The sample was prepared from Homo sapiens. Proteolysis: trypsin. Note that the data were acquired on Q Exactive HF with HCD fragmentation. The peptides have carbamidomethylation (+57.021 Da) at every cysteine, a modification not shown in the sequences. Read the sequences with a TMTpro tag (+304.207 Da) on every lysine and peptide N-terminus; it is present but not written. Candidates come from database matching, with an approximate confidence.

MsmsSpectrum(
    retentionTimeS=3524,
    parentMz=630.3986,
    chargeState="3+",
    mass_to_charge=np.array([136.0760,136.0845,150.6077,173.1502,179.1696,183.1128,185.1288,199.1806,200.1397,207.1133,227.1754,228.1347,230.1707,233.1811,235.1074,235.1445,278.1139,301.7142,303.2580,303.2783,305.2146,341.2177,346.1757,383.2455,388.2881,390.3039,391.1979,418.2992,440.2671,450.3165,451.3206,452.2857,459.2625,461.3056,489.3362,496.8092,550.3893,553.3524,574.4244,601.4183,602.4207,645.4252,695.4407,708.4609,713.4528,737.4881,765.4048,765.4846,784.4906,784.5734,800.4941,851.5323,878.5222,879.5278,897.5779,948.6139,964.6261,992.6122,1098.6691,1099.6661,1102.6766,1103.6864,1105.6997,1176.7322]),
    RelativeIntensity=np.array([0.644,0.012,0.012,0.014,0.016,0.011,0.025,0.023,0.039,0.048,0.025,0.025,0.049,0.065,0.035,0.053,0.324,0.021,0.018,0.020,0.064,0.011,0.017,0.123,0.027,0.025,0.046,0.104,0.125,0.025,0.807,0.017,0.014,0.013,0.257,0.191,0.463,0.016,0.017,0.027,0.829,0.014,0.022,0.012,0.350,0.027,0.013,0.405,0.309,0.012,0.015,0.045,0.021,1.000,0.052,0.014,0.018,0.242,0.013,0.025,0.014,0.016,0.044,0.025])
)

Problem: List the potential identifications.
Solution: LALYNLLAYVK
How sure: confident, 99%

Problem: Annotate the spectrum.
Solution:
* 136.0760 = Y immonium
* 185.1288 = int(AL)
* 199.1806 = int(LL-CO)
* 200.1397 = int(NL-CO)
* 207.1133 = int(AY-CO)
* 227.1754 = int(LL)
* 228.1347 = int(NL)
* 235.1074 = int(AY)
* 278.1139 = int(YN)
* 305.2146 = intact tag
* 341.2177 = int(NLL)
* 390.3039 = a1
* 391.1979 = int(LYN)
* 418.2992 = b1
* 451.3206 = y1
* 489.3362 = b2
* 550.3893 = y2
* 574.4244 = a3
* 602.4207 = b3
* 695.4407 = y3-H2O
* 713.4528 = y3
* 737.4881 = a4
* 765.4846 = b4
* 784.4906 = y4
* 851.5323 = a5
* 879.5278 = b5
* 897.5779 = y5
* 992.6122 = b6
* 1105.6997 = b7
* 1176.7322 = b8